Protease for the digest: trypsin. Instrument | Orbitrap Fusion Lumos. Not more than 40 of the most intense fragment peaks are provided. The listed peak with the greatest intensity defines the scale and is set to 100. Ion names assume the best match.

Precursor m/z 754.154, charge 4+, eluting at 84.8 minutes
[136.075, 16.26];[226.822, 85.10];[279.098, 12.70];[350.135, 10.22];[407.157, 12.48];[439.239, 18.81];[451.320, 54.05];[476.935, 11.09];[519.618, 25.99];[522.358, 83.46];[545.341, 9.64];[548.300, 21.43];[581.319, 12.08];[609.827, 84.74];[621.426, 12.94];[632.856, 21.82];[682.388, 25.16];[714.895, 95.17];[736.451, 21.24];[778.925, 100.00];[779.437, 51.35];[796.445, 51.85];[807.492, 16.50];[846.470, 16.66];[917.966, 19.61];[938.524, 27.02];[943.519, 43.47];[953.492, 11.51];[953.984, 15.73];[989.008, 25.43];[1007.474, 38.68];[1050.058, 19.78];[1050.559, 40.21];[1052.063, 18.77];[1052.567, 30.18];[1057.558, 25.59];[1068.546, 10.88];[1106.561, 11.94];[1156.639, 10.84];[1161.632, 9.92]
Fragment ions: 136.075: Imm-Y, 279.098: int(YD), 350.135: int(YDA), 407.157: int(QYD), 451.320: y1, 522.358: y2, 581.319: b7 2+, 609.827: b8 2+, 621.426: y3, 714.895: b10 2+, 736.451: y4, 778.925: b11 2+, 807.492: y5, 917.966: b13 2+, 938.524: y6, 953.492: b14 2+, 989.008: b15 2+, 1161.632: b7
Proposed sequence: [TMTpro]-RPDLM[Oxidation]IDGPLQYDAAVMADVAK[TMTpro] (99%)
Modified residues: a TMTpro tag on the N-terminus, oxidation on M5 and a TMTpro tag on K22
Molecular formula: C120[13C]14H219N29[15N]4O40S2
Observed mass: 3012.587 Da